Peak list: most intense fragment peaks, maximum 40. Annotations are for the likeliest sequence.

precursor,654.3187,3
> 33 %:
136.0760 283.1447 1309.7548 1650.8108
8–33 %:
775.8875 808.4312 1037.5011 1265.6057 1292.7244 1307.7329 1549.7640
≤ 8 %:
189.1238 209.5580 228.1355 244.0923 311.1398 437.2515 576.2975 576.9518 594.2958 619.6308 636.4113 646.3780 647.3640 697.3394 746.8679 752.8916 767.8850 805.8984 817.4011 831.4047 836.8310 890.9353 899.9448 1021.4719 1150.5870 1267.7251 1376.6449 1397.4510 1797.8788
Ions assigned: 136.0760 -> Imm-Y | 228.1355 -> internal VQ | 244.0923 -> internal QD | 283.1447 -> a2 | 311.1398 -> b2 | 697.3394 -> y11²⁺ | 746.8679 -> y12²⁺ | 808.4312 -> y6 | 817.4011 -> y14-NH3²⁺ | 890.9353 -> y15-NH3²⁺ | 1021.4719 -> b9-NH3 | 1037.5011 -> y8 | 1150.5870 -> y9 | 1265.6057 -> y10 | 1376.6449 -> y11-NH3 | 1549.7640 -> y13 | 1650.8108 -> y14 | 1797.8788 -> y15
Call: YFTGVQDINDKRFQET, probability 99%
PTMs: none
Calculated monoisotopic mass: 1959.9327 Da
Share of listed intensity explained: 57%
Backbone bonds with an ion: 9 of 15
Protein's organism: Homo sapiens
Measured neutral mass: 1959.934 Da
Order taken from the database: N9-D10, K11-T16

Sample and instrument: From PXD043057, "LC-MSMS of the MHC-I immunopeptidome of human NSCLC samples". The material is from Homo sapiens. Recorded for this sample: material: lung tumor tissue; clinical group: non-small cell lung carcinoma; extract: MHC class I immunoprecipitation (W6/32), eluted peptides. No protease digestion was performed before the peptides were measured. Run on orbitrap.